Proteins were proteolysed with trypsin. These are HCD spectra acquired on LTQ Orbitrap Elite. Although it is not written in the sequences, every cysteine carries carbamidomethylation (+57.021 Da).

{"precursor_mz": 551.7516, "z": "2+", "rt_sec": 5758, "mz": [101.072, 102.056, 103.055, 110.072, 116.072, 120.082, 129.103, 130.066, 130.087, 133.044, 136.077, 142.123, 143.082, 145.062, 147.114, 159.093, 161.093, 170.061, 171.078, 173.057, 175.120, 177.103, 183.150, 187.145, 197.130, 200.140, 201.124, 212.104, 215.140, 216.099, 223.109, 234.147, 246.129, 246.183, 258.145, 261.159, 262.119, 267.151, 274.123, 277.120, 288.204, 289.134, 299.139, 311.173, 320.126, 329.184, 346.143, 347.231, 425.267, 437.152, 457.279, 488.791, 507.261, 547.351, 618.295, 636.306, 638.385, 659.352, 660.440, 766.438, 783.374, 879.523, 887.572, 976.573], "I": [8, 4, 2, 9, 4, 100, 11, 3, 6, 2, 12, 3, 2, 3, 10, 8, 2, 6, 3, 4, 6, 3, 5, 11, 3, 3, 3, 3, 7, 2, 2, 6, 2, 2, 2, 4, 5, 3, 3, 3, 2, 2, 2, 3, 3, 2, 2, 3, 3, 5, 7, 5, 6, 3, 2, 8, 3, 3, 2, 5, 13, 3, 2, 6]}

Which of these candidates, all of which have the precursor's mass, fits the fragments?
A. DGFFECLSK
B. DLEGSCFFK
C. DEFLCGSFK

A

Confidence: firm
Peak labels: 147.114 y1 +K, 234.147 y2 +S, 347.231 y3 +L, 507.261 y4 +C, 636.306 y5 +E, 783.374 y6 +F, 173.057 b2 +DG, 320.126 b3 +F, 129.103 y1-H2O, 130.087 y1-NH3, 618.295 y5-H2O, 145.062 a2, 201.124 internal LS, 246.129 internal CL-CO, 274.123 internal CL, 277.120 internal FE, 437.152 internal FEC, 102.056 E immonium, 120.082 F immonium, 133.044 C(cam) immonium
Another precursor seems to contribute: STQTIFPLQNVHIR [z=3] - 175.120 y1, 288.204 y2, 425.267 y3, 766.438 y6, 879.523 y7, 976.573 y8